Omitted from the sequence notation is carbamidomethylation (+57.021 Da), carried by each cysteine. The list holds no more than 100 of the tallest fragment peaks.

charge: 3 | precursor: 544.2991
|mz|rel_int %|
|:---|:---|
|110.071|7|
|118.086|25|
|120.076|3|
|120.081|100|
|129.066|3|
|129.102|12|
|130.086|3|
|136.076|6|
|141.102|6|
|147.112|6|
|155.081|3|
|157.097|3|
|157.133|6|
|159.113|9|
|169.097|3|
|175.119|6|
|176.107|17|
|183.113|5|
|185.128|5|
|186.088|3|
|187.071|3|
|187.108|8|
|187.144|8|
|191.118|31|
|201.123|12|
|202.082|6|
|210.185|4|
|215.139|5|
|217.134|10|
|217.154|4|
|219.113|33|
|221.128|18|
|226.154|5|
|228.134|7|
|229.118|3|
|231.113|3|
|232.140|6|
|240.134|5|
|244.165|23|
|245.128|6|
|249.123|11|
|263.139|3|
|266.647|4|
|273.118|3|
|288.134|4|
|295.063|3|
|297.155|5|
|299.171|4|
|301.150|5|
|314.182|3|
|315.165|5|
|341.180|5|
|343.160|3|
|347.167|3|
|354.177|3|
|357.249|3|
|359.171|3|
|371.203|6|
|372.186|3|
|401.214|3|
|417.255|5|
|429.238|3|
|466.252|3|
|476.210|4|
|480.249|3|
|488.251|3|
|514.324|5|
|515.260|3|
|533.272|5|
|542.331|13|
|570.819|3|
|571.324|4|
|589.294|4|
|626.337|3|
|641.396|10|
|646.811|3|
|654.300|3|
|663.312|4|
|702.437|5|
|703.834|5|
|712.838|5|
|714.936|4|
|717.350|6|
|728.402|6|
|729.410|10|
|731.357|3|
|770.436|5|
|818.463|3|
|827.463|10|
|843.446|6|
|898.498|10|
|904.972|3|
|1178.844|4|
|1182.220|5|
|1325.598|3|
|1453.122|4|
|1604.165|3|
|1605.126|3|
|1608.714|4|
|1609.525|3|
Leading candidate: FTIEK[GG]AGEVGQLPK
Probability: 99%
Close rivals: none found
Modified residues: a diglycine remnant of ubiquitin on K5
Monoisotopic mass: 1629.8726 Da
Mass error: +1.7 ppm
Share of listed intensity explained: 37%
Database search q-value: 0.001
Protein: E3 ubiquitin-protein ligase (A0A0F7SQ62)
Protein positions: 799-812
Taxon: Phaffia rhodozyma
Precursor neutral mass: 1629.875 Da
Stretches of unproven order: F1-T2, I3-E4, G10-Q11
Peak identities:
120.081  imm. F
129.102  y1-H2O
130.086  y1-NH3
147.112  y1
221.128  a2
226.154  y2-H2O
231.113  b2-H2O
244.165  y2
249.123  b2
299.171  int(GQL)
343.160  int(GEVG)
357.249  y3
371.203  int(K[GG]AG)
542.331  y5
570.819  y10 2+
571.324  y10 2+ isotope
626.337  y11-H2O 2+
641.396  y6
770.436  y7
827.463  y8
898.498  y9

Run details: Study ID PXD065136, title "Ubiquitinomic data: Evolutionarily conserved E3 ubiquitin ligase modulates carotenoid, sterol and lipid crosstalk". organism=Phaffia rhodozyma. The sample: strain: CBS 6938; genotype: wild type; material: cells; time: 12 h culture; extract: K-ε-GG ubiquitin remnant peptide enrichment. Protein cleavage by trypsin. Spectra were recorded on Q Exactive HF-X using HCD fragmentation.